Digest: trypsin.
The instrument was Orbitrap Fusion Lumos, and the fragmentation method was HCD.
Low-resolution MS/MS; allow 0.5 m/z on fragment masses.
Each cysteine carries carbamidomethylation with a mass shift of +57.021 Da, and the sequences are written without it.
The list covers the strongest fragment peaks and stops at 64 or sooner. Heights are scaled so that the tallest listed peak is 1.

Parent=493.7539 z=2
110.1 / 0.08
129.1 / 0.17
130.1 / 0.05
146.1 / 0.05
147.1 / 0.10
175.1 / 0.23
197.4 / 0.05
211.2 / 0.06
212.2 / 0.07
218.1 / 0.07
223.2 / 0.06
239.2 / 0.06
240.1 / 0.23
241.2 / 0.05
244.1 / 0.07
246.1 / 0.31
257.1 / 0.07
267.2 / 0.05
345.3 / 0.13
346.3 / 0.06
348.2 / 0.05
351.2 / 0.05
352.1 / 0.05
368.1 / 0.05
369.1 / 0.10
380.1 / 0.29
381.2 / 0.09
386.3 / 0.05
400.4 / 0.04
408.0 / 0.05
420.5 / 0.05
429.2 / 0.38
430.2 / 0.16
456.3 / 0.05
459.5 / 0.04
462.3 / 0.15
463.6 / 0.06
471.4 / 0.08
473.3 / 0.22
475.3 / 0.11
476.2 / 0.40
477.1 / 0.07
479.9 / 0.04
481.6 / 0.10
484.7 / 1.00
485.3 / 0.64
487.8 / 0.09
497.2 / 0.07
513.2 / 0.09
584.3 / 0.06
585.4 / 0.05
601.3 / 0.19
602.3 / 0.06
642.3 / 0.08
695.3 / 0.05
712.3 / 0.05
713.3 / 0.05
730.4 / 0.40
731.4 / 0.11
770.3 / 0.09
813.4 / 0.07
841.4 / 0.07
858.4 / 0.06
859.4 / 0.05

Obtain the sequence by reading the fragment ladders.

The precursor at m/z 493.7539, charge 2+, has a neutral mass of 985.493 Da.

The y ladder begins at 19.018 (water plus a proton) and is read from the C-terminus:
y1 175.1: +156.1 = R
y2 246.1: +71.0 = A
y3 345.3: +99.2 = V
y4 473.3: +128.0 = K/Q
y5 601.3: +128.0 = K/Q
y6 730.4: +129.1 = E
y7 858.4: +128.0 = K/Q
MH+ exceeds the last y ion by 128.1, corresponding to K/Q

b ladder from the N-terminus, baseline proton = 1.007:
b2 257.1: +256.1 = a mass that would fit K/Q + K/Q
b3 386.3: +129.2 = E
b5 642.3: +256.0 = a mass that would fit K/Q + K/Q
Between the last b ion and the whole peptide (MH+ - H2O): 326.2 = a mass that would fit Y + Y

The peptide matched here is QQEQQVAR; its mass is calculated as 985.494 Da. The masses do not tell K from Q, so that choice is not read from the ladders.

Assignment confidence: high
What each peak is: 175.1 is y1; 239.2 is b2-H2O; 240.1 is b2-NH3; 246.1 is y2; 257.1 is b2; 345.3 is y3; 368.1 is b3-H2O; 369.1 is b3-NH3; 386.3 is b3; 456.3 is y4-NH3; 473.3 is y4; 484.7 is prec-H2O++; 497.2 is b4-NH3; 584.3 is y5-NH3; 601.3 is y5; 602.3 is y5 13C; 642.3 is b5; 712.3 is y6-H2O; 730.4 is y6; 731.4 is y6 13C; 841.4 is y7-NH3; 858.4 is y7